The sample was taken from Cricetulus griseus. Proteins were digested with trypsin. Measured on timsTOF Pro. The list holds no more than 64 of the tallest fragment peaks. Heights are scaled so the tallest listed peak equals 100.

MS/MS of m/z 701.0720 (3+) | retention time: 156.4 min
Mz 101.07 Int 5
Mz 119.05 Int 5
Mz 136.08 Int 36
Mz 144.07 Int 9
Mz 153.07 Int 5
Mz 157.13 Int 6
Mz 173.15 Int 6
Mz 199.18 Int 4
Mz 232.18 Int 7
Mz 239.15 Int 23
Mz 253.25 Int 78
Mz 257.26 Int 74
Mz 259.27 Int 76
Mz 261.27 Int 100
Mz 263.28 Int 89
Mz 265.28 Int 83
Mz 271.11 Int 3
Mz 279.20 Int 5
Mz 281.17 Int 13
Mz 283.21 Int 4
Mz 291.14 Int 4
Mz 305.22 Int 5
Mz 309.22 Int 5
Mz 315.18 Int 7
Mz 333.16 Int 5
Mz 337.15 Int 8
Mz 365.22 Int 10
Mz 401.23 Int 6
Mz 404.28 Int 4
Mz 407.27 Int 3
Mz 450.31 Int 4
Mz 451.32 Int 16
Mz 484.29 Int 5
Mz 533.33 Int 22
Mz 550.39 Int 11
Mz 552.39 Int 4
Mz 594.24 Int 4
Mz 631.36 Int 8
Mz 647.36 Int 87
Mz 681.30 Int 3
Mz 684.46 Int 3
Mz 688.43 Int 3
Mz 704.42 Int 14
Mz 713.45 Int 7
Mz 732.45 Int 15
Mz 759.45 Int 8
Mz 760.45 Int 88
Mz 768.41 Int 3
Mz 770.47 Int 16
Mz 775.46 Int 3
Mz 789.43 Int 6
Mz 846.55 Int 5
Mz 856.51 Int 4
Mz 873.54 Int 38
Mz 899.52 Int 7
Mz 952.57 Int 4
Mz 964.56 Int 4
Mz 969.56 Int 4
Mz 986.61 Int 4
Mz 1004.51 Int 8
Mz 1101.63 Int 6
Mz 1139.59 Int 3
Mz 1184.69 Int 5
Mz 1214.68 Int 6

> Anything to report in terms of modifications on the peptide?
Yes. To be listed: a TMTpro tag on the N-terminus and a TMTpro tag on K13.

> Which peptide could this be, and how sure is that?
[TMTpro]-LDNLLLDTEGYVK[TMTpro] (high, 99%)

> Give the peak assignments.
451.32 y1 | 550.39 y2 | 713.45 y3 | 770.47 y4 | 899.52 y5 | 533.33 b2 | 647.36 b3 | 760.45 b4 | 873.54 b5 | 986.61 b6 | 1101.63 b7 | 856.51 b5-NH3 | 1184.69 b8-H2O | 732.45 a4 | 136.08 immonium Y | 305.22 whole tag

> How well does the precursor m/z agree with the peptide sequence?
Expected m/z 701.0727; deviation -1.0 ppm.

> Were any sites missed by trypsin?
No.

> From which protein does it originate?
Serine/threonine-protein kinase N1 (I79_008389, G3HD16), residues 1460 to 1472; the same sequence is also encoded elsewhere (other genes: 2).